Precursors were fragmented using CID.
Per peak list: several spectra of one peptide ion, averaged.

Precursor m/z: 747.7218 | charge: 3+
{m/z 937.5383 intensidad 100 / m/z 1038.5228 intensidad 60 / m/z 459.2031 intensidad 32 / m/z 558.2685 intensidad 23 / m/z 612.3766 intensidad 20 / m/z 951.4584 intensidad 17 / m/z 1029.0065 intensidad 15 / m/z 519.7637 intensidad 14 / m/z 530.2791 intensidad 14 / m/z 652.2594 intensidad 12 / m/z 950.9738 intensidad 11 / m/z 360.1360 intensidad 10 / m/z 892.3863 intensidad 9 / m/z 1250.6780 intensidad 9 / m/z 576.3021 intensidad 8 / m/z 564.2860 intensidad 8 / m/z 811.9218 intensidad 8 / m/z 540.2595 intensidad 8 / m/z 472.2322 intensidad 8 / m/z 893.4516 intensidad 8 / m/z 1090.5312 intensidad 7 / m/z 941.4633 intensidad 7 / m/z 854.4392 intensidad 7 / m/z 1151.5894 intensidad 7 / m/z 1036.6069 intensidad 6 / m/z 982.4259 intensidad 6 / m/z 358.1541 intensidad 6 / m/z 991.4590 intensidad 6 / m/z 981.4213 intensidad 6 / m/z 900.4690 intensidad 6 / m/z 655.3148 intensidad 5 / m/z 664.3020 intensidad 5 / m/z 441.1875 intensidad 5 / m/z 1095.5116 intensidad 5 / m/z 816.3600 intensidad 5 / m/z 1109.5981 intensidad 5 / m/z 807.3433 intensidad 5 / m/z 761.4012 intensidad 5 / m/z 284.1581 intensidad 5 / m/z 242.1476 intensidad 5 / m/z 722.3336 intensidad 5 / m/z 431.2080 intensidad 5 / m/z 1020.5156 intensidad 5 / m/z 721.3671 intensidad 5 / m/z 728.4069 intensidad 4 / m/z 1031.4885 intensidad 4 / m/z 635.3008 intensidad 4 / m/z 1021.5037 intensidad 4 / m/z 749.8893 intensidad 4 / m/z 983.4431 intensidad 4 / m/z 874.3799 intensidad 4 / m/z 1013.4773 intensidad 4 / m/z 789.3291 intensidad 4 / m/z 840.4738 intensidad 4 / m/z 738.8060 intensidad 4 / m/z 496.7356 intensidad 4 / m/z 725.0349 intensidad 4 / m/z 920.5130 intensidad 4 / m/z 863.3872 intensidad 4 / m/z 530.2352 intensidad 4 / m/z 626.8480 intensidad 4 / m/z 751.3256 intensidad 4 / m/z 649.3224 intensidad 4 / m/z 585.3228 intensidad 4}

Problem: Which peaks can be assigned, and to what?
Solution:
242.15: b3
519.76: y9^2
576.30: y10^2
761.40: y14^2
811.92: y15^2
854.44: y7
874.38: b9-H2O
892.39: b9
893.45: y16^2
941.46: y8
950.97: y17^2
991.46: b10
1020.52: y9-H2O
1021.50: y9-NH3
1029.01: y19^2
1038.52: y9
1090.53: b11
1151.59: y10
1250.68: y11

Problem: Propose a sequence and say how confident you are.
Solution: ALGVDYTGDVVIPSLESHNVR
Probability correct: 0.99